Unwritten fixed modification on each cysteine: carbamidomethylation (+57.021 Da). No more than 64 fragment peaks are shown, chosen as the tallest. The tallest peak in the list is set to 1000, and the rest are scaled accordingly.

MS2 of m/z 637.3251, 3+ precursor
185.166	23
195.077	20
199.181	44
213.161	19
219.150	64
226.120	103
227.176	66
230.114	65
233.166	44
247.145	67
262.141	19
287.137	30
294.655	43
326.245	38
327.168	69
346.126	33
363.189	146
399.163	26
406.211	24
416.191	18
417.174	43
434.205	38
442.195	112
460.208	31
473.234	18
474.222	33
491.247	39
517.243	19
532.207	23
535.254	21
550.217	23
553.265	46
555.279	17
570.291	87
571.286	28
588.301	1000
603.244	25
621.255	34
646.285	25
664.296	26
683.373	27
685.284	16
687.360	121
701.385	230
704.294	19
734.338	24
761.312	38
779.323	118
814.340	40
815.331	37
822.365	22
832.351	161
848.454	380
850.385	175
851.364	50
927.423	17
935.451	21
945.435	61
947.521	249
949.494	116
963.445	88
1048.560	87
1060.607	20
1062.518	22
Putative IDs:
1. TQGFTEDAIVFLPQTDK (0.99)
Modifications: none; Molecular formula: C86H132N20O29; Calculated monoisotopic mass: 1908.9469 Da; Intensity explained: 74%; Bonds covered: 14 of 16; Taxon: Zalophus californianus; Residues whose order the peaks leave open: T1-Q2, D16-K17
Annotation: 262.141 is y2+, 363.189 is y3+, 491.247 is y4+, 588.301 is y5+, 294.655 is y5++, 701.385 is y6+, 848.454 is y7+, 947.521 is y8+, 1060.607 is y9+, 230.114 is b2+, 287.137 is b3+, 434.205 is b4+, 535.254 is b5+, 664.296 is b6+, 779.323 is b7+, 963.445 is b9+, 1062.518 is b10+, 473.234 is y4-H2O+, 474.222 is y4-NH3+, 570.291 is y5-H2O+, 683.373 is y6-H2O+, 416.191 is b4-H2O+, 517.243 is b5-H2O+, 646.285 is b6-H2O+, 761.312 is b7-H2O+, 832.351 is b8-H2O+, 945.435 is b9-H2O+, 406.211 is a4+, 935.451 is a9+, 185.166 is internal IV-CO, 213.161 is internal IV, 219.150 is internal VF-CO, 226.120 is internal PQ, 247.145 is internal VF, 327.168 is internal PQT, 346.126 is internal TED, 442.195 is internal PQTD
Probable second peptide in the scan: LLVVYPWTQR (2+, m/z 637.87): 227.176 is b2+, 326.245 is b3+, 687.360 is y5+, 949.494 is y7+, 1048.560 is y8+

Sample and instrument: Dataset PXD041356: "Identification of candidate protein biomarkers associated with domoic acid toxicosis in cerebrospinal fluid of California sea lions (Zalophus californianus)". Sample organism: Zalophus californianus. The proteins were cleaved with trypsin. Spectra were acquired on Orbitrap Fusion Lumos.